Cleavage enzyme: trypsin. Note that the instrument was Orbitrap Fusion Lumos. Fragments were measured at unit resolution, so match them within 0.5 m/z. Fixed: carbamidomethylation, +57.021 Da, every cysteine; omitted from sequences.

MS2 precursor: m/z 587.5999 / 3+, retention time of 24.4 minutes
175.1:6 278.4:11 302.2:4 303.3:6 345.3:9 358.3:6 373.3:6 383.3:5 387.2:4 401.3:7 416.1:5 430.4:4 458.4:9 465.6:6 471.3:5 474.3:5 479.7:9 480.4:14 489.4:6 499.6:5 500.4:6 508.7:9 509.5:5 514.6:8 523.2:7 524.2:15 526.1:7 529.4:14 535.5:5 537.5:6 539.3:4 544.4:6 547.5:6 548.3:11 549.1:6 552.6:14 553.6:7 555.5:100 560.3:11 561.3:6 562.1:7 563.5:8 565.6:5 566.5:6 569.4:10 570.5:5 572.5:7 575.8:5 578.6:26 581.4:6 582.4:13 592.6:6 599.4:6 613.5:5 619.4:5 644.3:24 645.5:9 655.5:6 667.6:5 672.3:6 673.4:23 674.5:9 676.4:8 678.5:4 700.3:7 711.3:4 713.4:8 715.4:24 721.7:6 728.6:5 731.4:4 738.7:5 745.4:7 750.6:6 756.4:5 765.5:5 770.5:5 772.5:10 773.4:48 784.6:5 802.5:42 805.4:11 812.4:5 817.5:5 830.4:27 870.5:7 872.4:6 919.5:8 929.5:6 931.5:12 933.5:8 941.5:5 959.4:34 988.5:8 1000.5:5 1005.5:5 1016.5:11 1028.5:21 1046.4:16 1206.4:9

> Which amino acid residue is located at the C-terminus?
Residue: arginine (R).

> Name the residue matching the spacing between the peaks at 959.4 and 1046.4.
gap=87.0; residue=serine (S); residue mass=87.0

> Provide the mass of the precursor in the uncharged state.
(m/z − 1.00728) × 3 = 1759.778 Da.

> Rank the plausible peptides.
GREADDEGESCPIAVR
Certainty: 99%

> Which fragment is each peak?
175.1 [y(1) +R]; 345.3 [y(3) +AV]; 458.4 [y(4) +I]; 555.5 [y(5) +P]; 278.4 [y(5)++]; 715.4 [y(6) +C]; 802.5 [y(7) +S]; 931.5 [y(8) +E]; 988.5 [y(9) +G]; 529.4 [b(5)]; 644.3 [b(6) +D]; 773.4 [b(7) +E]; 830.4 [b(8) +G]; 959.4 [b(9) +E]; 480.4 [b(9)++]; 1046.4 [b(10) +S]; 1206.4 [b(11) +C]; 812.4 [b(8)-H2O]; 1028.5 [b(10)-H2O]

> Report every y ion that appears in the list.
y1, y3, y4, y5, y6, y7, y8 and y9.

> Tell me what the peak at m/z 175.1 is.
m/z 175.1, ion y(1), the last residue (R), charge 1+.